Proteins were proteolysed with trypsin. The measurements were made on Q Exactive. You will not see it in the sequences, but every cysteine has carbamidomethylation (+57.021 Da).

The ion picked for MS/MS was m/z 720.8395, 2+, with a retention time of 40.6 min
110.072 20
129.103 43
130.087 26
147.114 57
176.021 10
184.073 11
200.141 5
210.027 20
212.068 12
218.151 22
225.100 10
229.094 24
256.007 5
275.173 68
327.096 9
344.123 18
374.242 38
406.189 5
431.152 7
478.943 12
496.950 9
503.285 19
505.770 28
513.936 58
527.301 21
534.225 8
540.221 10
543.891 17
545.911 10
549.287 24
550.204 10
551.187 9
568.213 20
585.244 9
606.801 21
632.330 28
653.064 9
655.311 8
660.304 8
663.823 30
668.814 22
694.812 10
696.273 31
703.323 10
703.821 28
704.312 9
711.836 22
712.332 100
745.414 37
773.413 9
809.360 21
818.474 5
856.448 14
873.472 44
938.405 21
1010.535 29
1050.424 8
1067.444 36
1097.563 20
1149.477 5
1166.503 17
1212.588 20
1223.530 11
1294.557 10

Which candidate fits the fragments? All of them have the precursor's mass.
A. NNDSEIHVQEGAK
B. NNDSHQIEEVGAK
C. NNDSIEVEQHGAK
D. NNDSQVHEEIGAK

The answer is B. Tally of matched b and y ions: 16 for A, 26 for B, 16 for C and 16 for D.

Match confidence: 0.99
Ion assignments: Imm-H 110.072 | y1-H2O 129.103 | y1-NH3 130.087 | y1 147.114 | y2-H2O 200.141 | b2-NH3 212.068 | y2 218.151 | int SH 225.100 | b2 229.094 | y3 275.173 | b3-NH3 327.096 | b3 344.123 | y4 374.242 | b4 431.152 | y5 503.285 | y9^2 505.770 | b9^2 534.225 | a5 540.221 | y10^2 549.287 | b5-H2O 550.204 | b5-NH3 551.187 | b5 568.213 | y11^2 606.801 | y6 632.330 | y12-NH3^2 655.311 | y12^2 663.823 | b6 696.273 | precursor-H2O^2 711.836 | precursor-NH3^2 712.332 | y7 745.414 | b7 809.360 | y8-NH3 856.448 | y8 873.472 | b8 938.405 | y9 1010.535 | b9-NH3 1050.424 | b9 1067.444 | y10 1097.563 | b10-NH3 1149.477 | b10 1166.503 | y11 1212.588 | b11 1223.530